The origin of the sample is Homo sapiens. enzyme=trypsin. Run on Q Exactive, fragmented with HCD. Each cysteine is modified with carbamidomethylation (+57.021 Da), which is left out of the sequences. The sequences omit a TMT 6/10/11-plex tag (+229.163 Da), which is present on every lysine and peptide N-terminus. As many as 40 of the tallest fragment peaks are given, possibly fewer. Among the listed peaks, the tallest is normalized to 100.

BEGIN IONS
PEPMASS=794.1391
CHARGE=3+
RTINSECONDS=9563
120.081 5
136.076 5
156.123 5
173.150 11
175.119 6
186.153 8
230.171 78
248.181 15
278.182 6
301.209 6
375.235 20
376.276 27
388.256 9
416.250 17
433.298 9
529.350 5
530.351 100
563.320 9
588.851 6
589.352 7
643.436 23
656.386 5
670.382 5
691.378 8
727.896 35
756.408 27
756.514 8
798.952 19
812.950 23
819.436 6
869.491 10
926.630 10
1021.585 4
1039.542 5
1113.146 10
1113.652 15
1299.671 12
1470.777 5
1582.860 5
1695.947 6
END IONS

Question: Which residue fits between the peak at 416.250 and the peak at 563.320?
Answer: A gap of 147.070 fits phenylalanine (F), residue mass 147.068.

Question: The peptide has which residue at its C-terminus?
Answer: Lysine (K)

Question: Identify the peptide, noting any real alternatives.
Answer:
1. WFQQKYDGIILPGK (prob. 0.99)

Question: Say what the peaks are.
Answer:
* 120.081 = F immonium
* 136.076 = Y immonium
* 230.171 = tag ion
* 376.276 = y1
* 388.256 = a1
* 416.250 = b1
* 433.298 = y2
* 530.351 = y3
* 563.320 = b2
* 588.851 = b5^2+
* 589.352 = b5^2+ isotope
* 643.436 = y4
* 670.382 = b6^2+
* 691.378 = b3
* 727.896 = b7^2+
* 756.408 = b8^2+
* 756.514 = y5
* 812.950 = b9^2+
* 819.436 = b4
* 869.491 = b10^2+
* 926.630 = y7

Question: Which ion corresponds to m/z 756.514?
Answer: Identity of m/z 756.514: y5 - the last 5 residues (ILPGK), charge 1+.

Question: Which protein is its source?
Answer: Large ribosomal subunit protein uL5 (RPL11, P62913), residues 165 to 178.

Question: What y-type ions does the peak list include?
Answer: y1, y2, y3, y4, y5 and y7.

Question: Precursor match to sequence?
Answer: By calculation the m/z is 794.1381, which means an error of +1.3 ppm.